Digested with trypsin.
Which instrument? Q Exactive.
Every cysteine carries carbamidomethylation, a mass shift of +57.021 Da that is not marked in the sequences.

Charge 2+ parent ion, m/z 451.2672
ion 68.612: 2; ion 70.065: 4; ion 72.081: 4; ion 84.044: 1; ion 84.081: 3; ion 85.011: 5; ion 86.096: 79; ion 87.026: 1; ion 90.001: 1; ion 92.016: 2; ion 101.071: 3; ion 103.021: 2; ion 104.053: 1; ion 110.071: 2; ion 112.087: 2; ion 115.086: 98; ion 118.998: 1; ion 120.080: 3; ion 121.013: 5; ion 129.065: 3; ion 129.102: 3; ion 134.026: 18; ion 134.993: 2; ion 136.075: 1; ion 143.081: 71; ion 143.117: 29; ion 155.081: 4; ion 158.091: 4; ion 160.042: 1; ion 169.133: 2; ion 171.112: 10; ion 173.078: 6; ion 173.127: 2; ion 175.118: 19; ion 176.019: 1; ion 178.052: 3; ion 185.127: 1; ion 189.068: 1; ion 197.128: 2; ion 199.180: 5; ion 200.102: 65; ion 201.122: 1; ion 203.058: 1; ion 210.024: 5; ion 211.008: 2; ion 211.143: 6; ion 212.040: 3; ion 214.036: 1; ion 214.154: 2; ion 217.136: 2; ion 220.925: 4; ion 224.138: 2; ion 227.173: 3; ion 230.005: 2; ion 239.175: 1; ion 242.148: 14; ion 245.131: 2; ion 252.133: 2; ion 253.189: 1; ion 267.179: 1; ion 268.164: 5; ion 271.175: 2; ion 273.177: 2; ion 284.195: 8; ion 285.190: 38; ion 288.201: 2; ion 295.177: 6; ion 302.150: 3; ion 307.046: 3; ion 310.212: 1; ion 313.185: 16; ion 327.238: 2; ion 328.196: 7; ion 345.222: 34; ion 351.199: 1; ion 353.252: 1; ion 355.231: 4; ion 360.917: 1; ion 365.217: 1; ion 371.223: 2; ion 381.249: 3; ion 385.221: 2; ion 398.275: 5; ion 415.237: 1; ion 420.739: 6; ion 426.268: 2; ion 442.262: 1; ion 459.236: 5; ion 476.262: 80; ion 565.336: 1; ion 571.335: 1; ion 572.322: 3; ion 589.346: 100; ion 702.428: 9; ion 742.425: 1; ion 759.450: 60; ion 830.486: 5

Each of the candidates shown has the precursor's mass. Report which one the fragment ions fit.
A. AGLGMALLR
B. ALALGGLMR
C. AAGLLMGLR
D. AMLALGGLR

C

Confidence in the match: 99%
Ion assignments:
- imm L/I, 86.096
- AG-CO internal, 101.071
- imm M, 104.053
- imm R-NH3, 112.087
- a2, 115.086
- AG internal, 129.065
- b2, 143.081
- GL-CO internal, 143.117
- y1-NH3, 158.091
- GL internal, 171.112
- y1, 175.118
- MG internal, 189.068
- LL-CO internal, 199.180
- b3, 200.102
- LM-CO internal, 217.136
- LL internal, 227.173
- AGL internal, 242.148
- LM internal, 245.131
- y2-NH3, 271.175
- GLL internal, 284.195
- a4, 285.190
- y2, 288.201
- y5^2, 295.177
- LMG internal, 302.150
- b4, 313.185
- y3-NH3, 328.196
- y3, 345.222
- AGLL internal, 355.231
- a5, 398.275
- GLLM internal, 415.237
- b5, 426.268
- prec-H2O^2, 442.262
- y4-NH3, 459.236
- y4, 476.262
- y5-NH3, 572.322
- y5, 589.346
- y6, 702.428
- y7-NH3, 742.425
- y7, 759.450
- y8, 830.486